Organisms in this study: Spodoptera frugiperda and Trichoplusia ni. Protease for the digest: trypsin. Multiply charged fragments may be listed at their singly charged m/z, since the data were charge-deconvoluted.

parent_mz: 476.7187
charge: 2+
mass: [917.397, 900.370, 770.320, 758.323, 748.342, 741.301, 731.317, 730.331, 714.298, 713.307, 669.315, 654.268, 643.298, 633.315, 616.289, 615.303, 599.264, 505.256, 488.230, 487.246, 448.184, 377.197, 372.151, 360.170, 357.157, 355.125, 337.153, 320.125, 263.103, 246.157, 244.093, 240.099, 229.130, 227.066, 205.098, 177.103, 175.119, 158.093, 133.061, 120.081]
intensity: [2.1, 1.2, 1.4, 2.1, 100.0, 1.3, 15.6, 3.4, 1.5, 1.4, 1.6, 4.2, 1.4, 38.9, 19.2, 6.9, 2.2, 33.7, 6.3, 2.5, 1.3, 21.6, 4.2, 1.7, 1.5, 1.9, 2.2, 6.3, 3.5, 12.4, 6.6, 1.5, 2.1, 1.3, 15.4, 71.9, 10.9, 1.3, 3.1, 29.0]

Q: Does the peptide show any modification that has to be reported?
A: No modifications to list.

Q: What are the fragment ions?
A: imm(F) at 120.081, y1-NH3 at 158.093, y1 at 175.119, a2 at 177.103, b2 at 205.098, y2-NH3 at 229.130, int(DQ) at 244.093, y2 at 246.157, int(FD) at 263.103, b3 at 320.125, y3-NH3 at 360.170, int(DQQ) at 372.151, y3 at 377.197, b4 at 448.184, y4-H2O at 487.246, y4-NH3 at 488.230, y4 at 505.256, y5-NH3 at 616.289, y5 at 633.315, y6-H2O at 730.331, y6-NH3 at 731.317, y6 at 748.342

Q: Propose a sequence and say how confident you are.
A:
#1 GFDQQMAR	0.99

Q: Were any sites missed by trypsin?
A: Zero missed sites.